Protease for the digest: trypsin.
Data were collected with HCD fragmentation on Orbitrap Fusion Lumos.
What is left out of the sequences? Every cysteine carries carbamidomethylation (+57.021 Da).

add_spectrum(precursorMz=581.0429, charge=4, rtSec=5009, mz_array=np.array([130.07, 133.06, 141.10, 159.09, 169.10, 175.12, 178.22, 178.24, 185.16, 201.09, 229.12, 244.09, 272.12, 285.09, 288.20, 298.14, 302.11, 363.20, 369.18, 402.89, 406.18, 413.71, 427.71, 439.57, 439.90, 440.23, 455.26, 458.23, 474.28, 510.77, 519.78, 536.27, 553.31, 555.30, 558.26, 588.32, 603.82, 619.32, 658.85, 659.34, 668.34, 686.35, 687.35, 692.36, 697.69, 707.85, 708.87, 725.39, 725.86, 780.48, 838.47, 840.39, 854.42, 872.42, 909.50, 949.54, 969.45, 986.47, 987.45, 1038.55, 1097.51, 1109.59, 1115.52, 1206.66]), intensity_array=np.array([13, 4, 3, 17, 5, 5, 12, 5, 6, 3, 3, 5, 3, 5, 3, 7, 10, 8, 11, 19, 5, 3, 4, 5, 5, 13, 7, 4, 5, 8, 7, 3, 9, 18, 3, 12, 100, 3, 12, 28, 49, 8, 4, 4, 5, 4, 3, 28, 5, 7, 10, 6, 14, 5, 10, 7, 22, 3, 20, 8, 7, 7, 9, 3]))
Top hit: ETARIDWDQPAEAIHNWIR
Reliability: 99%
Cleavages seen: 15 of 18; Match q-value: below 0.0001; Precursor neutral mass: 2320.142 Da
Annotated peaks: {"int. PA-CO": 141.10, "immonium W": 159.09, "int. PA": 169.10, "y1": 175.12, "int. AE": 201.09, "int. ID": 229.12, "int. DQ": 244.09, "int. AEA": 272.12, "y2": 288.20, "int. PAE": 298.14, "int. DW": 302.11, "y5++": 363.20, "int. PAEA": 369.18, "y10+++": 402.89, "b7-H2O++": 427.71, "b4-H2O": 440.23, "y7++": 455.26, "b4": 458.23, "y3": 474.28, "y8-H2O++": 510.77, "y8++": 519.78, "b5-H2O": 553.31, "y9++": 555.30, "b9++": 558.26, "y4": 588.32, "y10++": 603.82, "int. PAEAIH": 619.32, "y11-H2O++": 658.85, "y11-NH3++": 659.34, "b6-H2O": 668.34, "b6": 686.35, "y17+++": 697.69, "y5": 725.39, "y6": 838.47, "b7-H2O": 854.42, "b7": 872.42, "y7": 909.50, "b8-H2O": 969.45, "b8": 987.45, "y8": 1038.55, "b9-H2O": 1097.51, "y9": 1109.59, "b9": 1115.52}